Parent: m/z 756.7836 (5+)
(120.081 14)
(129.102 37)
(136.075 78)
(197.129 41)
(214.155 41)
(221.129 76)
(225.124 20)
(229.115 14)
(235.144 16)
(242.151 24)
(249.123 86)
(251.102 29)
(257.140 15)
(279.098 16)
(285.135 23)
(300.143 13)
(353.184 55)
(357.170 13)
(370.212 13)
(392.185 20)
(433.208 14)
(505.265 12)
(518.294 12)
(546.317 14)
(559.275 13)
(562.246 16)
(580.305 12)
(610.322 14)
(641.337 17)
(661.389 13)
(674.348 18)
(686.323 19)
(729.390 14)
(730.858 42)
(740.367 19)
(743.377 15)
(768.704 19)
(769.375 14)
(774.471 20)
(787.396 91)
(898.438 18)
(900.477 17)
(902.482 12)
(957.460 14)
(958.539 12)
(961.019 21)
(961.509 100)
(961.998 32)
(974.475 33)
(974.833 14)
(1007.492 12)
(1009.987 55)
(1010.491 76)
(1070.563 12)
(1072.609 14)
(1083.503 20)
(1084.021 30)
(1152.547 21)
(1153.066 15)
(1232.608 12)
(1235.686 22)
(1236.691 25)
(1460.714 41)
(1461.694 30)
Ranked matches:
1. QLQLDYVDLYLIHFPMAMKPGENYLPKDENGK, probability 90%
Modified residues: none | Chemical formula: C173H263N41O50S2 | Calculated mass: 3778.8739 Da | Intensity explained: 44% | Bond coverage: 8 of 31 | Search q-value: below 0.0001 | From protein: Estradiol 17 beta-dehydrogenase 5 (Akr1c6, P70694) | Protein positions: 105-136 | Species: Mus musculus | Measured neutral mass: 3778.882 Da | Residues the ladder does not order: Q1-L2, L4-H13, P15-K19, P20-Y24, P26-K27, D28-K32
Marked peaks:
(120.081 14) "imm(F)"
(129.102 37) "y1-H2O+"
(136.075 78) "imm(Y)"
(197.129 41) "n/a"
(214.155 41) "a2+"
(221.129 76) "n/a"
(225.124 20) "b2-NH3+"
(229.115 14) "n/a"
(235.144 16) "n/a"
(242.151 24) "b2+"
(249.123 86) "n/a"
(251.102 29) "n/a"
(257.140 15) "n/a"
(279.098 16) "n/a"
(285.135 23) "n/a"
(300.143 13) "n/a"
(353.184 55) "b3-NH3+"
(357.170 13) "n/a"
(370.212 13) "b3+"
(392.185 20) "internal LDY"
(433.208 14) "n/a"
(505.265 12) "internal DLYL"
(518.294 12) "n/a"
(546.317 14) "n/a"
(559.275 13) "internal PMAMK"
(562.246 16) "y5+"
(580.305 12) "b5-H2O+"
(610.322 14) "n/a"
(641.337 17) "n/a"
(661.389 13) "n/a"
(674.348 18) "n/a"
(686.323 19) "n/a"
(729.390 14) "n/a"
(730.858 42) "y13++"
(740.367 19) "n/a"
(743.377 15) "b6-H2O+"
(768.704 19) "n/a"
(769.375 14) "y7-H2O+"
(774.471 20) "n/a"
(787.396 91) "y7+"
(898.438 18) "n/a"
(900.477 17) "y8+"
(902.482 12) "n/a"
(957.460 14) "b8-H2O+"
(958.539 12) "n/a"
(961.019 21) "n/a"
(961.509 100) "n/a"
(961.998 32) "n/a"
(974.475 33) "n/a"
(974.833 14) "n/a"
(1007.492 12) "n/a"
(1009.987 55) "y18++"
(1010.491 76) "y18++ iso1"
(1070.563 12) "b9-H2O+"
(1072.609 14) "n/a"
(1083.503 20) "y19++"
(1084.021 30) "n/a"
(1152.547 21) "n/a"
(1153.066 15) "n/a"
(1232.608 12) "n/a"
(1235.686 22) "n/a"
(1236.691 25) "n/a"
(1460.714 41) "y13+"
(1461.694 30) "n/a"

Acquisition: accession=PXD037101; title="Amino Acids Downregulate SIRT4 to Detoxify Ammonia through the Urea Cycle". The sample analysed here came from Mus musculus. Experimental condition: material: liver; extract: carbamyl-lysine peptide immunoenrichment. The digest was prepared with trypsin. Recorded with HCD fragmentation (instrument: Orbitrap Fusion Lumos).